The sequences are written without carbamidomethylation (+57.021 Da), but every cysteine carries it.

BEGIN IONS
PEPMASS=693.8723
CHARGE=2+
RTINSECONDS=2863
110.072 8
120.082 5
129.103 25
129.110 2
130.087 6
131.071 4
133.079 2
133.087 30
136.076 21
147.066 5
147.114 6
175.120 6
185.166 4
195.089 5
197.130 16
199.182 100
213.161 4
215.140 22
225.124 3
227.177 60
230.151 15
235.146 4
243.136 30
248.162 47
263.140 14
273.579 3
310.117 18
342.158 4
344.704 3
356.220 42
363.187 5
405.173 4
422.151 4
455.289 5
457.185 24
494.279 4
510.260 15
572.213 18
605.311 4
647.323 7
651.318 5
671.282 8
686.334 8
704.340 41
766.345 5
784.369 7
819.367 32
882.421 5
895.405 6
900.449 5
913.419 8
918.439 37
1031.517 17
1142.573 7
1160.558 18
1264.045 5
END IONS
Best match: ILELVDGHFDTK 99%
Chemical formula: C63H99N15O20; Theoretical neutral mass: 1385.7191 Da; Matched intensity: 75%; Bond coverage: 10 of 11; Taxon: Homo sapiens; Measured neutral mass: 1385.730 Da; Residues the ladder does not order: none
What each peak is:
Imm-H: 110.072
Imm-F: 120.082
y1-H2O: 129.103
y1-NH3: 130.087
y1: 147.114
internal LV-CO: 185.166
internal GH: 195.089
a2: 199.182
internal LV: 213.161
internal LE-CO: 215.140
internal LE-H2O: 225.124
b2: 227.177
y2-H2O: 230.151
internal LE: 243.136
y2: 248.162
internal DGH: 310.117
internal GHF: 342.158
b3: 356.220
y3: 363.187
internal LELV: 455.289
internal DGHF: 457.185
y4: 510.260
y5: 647.323
y6-H2O: 686.334
y6: 704.340
y7: 819.367
y8: 918.439
y9: 1031.517
y10: 1160.558

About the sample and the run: The material is from Homo sapiens. Peptide fragmentation: HCD.